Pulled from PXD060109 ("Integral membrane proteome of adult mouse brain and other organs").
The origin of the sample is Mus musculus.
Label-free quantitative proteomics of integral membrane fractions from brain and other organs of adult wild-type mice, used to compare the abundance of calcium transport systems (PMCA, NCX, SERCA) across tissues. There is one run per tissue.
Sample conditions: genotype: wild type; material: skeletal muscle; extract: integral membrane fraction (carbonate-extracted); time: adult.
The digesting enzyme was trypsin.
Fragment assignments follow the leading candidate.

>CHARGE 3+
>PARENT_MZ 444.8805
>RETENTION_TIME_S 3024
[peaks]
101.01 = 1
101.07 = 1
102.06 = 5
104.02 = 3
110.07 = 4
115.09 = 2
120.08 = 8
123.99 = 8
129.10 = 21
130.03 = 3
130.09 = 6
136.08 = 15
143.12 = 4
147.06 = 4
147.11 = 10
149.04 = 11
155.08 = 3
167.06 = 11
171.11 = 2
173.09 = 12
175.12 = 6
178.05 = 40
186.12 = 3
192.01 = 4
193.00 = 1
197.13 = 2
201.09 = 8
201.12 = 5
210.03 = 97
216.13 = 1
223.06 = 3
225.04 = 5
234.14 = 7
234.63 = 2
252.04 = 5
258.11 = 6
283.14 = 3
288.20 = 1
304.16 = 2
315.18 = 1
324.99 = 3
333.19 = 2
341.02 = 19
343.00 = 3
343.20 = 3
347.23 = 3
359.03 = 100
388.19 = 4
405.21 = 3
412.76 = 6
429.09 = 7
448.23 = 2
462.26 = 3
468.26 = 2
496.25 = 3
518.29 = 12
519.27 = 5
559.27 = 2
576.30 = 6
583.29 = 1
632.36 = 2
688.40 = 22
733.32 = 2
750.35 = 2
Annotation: {"147.11": "y1", "234.14": "y2", "347.23": "y3", "462.26": "y4", "576.30": "y5", "750.35": "y6", "186.12": "b2", "333.19": "b3", "496.25": "b4", "583.29": "b5", "129.10": "y1-H2O", "130.09": "y1-NH3", "216.13": "y2-H2O", "559.27": "y5-NH3", "733.32": "y6-NH3", "315.18": "b3-H2O", "283.14": "b5-H2O^2", "468.26": "a4", "120.08": "imm F", "136.08": "imm Y"}
Candidates:
  GKFYSC(+71.04)NDLSK: 0.40
Neutral mass: 1331.620 Da